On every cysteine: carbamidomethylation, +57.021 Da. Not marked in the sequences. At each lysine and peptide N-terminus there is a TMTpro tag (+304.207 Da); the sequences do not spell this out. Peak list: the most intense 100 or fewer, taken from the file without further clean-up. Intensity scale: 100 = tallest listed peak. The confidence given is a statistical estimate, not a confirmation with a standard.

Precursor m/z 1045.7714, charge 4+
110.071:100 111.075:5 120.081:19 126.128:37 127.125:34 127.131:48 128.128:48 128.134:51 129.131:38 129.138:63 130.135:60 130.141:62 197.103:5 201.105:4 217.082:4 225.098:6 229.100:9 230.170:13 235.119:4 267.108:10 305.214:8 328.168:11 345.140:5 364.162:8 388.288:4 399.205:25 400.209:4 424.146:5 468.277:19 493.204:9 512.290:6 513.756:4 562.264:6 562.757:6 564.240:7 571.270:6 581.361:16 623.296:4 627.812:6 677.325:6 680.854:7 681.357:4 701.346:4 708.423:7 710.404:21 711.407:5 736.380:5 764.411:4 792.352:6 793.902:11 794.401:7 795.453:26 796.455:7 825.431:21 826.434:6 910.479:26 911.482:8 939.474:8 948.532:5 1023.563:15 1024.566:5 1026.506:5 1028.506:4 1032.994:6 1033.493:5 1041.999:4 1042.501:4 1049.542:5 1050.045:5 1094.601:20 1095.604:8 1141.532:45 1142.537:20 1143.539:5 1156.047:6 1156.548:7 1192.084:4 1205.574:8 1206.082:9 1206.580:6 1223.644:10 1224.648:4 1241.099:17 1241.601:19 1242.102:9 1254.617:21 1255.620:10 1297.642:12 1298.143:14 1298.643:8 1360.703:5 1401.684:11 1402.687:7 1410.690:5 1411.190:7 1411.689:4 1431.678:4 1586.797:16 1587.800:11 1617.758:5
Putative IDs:
1. YLEDNSDLFSEQLSHPMVAIPEHEALDSKEQ | 0.99
Mods: only the fixed ones
Molecular formula: C171[13C]14H285N41[15N]4O62S
Monoisotopic mass: 4179.0604 Da
Error: -0.9 ppm
Intensity explained: 94%
Cleavages seen: 22 of 30
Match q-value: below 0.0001
Precursor neutral mass: 4179.056 Da
Stretches of unproven order: S10-E11, Q12-H15, P16-M17, P21-E22, K29-Q31
Assigned peaks: imm H at 110.071, imm H M+1 at 111.075, imm F at 120.081, reporter ion at 126.128, reporter ion at 127.125, reporter ion at 127.131, reporter ion at 128.128, reporter ion at 128.134, reporter ion at 129.131, reporter ion at 129.138, reporter ion at 130.135, reporter ion at 130.141, internal SH-CO at 197.103, internal PM-CO at 201.105, internal SE at 217.082, internal SH at 225.098, internal PM at 229.100, internal HP at 235.119, internal EH at 267.108, cleaved tag at 305.214, internal PMV at 328.168, internal SEQ at 345.140, internal PEH at 364.162, internal PMVA at 399.205, internal PMVA M+1 at 400.209, b1 at 468.277, internal PEHE at 493.204, y6++ at 512.290, internal PEHEA at 564.240, b2 at 581.361, internal PEHEAL at 677.325, y9++ at 680.854, y9++ M+1 at 681.357, y3 at 708.423, b3 at 710.404, b3 M+1 at 711.407, internal DSKE at 764.411, y11++ at 793.902, y11++ M+1 at 794.401, y4 at 795.453, y4 M+1 at 796.455, b4 at 825.431, b4 M+1 at 826.434, y5 at 910.479, a5 at 911.482, b5 at 939.474, y6 at 1023.563, y6 M+1 at 1024.566, b6 at 1026.506, b15-H2O++ at 1032.994, b15-H2O++ M+1 at 1033.493, b15++ at 1041.999, b15++ M+1 at 1042.501, y16++ at 1049.542, y16++ M+1 at 1050.045, y7 at 1094.601, y7 M+1 at 1095.604, b7 at 1141.532, b7 M+1 at 1142.537, b7 M+2 at 1143.539, b17++ at 1156.047, b17++ M+1 at 1156.548, b18++ at 1205.574, b18++ M+1 at 1206.082, b18++ M+2 at 1206.580, y8 at 1223.644, y8 M+1 at 1224.648, b19++ at 1241.099, b19++ M+1 at 1241.601, b19++ M+2 at 1242.102, b8 at 1254.617, b8 M+1 at 1255.620, b20++ at 1297.642, b20++ M+1 at 1298.143, b20++ M+2 at 1298.643, y9 at 1360.703, b9 at 1401.684, b9 M+1 at 1402.687, b22++ at 1410.690, b22++ M+1 at 1411.190, b22++ M+2 at 1411.689, y11 at 1586.797, y11 M+1 at 1587.800, b11 at 1617.758

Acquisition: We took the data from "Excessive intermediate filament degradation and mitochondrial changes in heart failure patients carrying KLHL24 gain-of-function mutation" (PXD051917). Species sampled: Homo sapiens. The enzyme used for digestion was trypsin. Setup: Orbitrap Exploris 480, HCD.